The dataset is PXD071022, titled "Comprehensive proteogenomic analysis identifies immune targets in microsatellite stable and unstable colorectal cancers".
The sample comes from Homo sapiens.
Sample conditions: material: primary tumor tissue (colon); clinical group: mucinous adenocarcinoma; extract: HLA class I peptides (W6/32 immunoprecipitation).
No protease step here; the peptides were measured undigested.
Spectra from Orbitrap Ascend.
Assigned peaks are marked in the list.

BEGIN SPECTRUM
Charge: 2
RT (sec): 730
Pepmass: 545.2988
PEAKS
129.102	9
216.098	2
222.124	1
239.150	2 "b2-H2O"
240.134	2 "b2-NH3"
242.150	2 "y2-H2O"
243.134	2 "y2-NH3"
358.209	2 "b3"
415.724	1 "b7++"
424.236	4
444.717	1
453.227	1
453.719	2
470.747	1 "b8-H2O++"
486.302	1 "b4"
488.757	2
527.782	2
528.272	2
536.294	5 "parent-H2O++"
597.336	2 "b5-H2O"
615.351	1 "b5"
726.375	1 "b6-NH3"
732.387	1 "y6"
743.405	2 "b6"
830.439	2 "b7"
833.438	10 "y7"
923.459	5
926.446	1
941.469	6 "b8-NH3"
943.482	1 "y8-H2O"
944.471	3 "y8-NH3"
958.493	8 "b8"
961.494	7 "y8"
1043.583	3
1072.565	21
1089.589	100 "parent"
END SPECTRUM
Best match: KQTKEQSQL
Posterior probability: 99%
Modified residues: none | Molecular formula: C45H80N14O17 | Theoretical neutral mass: 1088.5826 Da | Precursor error: +0.4 ppm | Backbone bonds with an ion: 8 of 8 | Source protein: Pre-mRNA-processing-splicing factor 8 (PRPF8, Q6P2Q9) | Protein's organism: Homo sapiens | Residues whose order the peaks leave open: none